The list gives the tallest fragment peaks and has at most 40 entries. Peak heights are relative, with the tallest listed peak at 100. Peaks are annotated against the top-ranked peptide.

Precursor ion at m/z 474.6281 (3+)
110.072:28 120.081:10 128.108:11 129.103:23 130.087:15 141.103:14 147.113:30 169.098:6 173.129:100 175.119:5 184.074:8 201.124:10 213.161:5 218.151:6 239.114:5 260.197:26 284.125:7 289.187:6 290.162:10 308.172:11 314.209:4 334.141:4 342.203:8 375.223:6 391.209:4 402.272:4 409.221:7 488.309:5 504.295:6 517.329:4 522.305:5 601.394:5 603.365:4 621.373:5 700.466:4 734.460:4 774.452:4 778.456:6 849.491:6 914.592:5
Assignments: 147.113: y1, 260.197: y2, 375.223: y3, 488.309: y4, 601.394: y5, 700.466: y6, 914.592: y8, 201.124: b2, 129.103: y1-18, 130.087: y1-17, 517.329: y9-18^2, 173.129: a2, 213.161: int(LV), 239.114: int(HT), 308.172: int(GLH), 314.209: int(TLV), 342.203: int(LLD), 409.221: int(GLHT), 110.072: H immonium
Hits:
- SIGLHTLVLLDIK [99%]
Calculated mass: 1420.8654 Da | Error: -2.0 ppm | Intensity explained: 69% | Bond coverage: 8 of 12 | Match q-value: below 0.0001 | Protein match: Diphthine methyl ester synthase (dph-5, Q7S949) | Position in protein: 154-166 | Species: Neurospora crassa | Residues the ladder does not order: S1-I2, G3-H5, T6-L7

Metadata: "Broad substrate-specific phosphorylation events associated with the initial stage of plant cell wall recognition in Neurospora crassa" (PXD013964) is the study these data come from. Sample species: Neurospora crassa. Recorded for this sample: strain: FGSC 2489; genotype: wild type; medium: Vogel's salts, pre-grown on 2% sucrose; treatment: D-xylose; dose: 2 mM; time: 2 minute. The proteins had been digested by trypsin. Analysis was carried out on Q Exactive.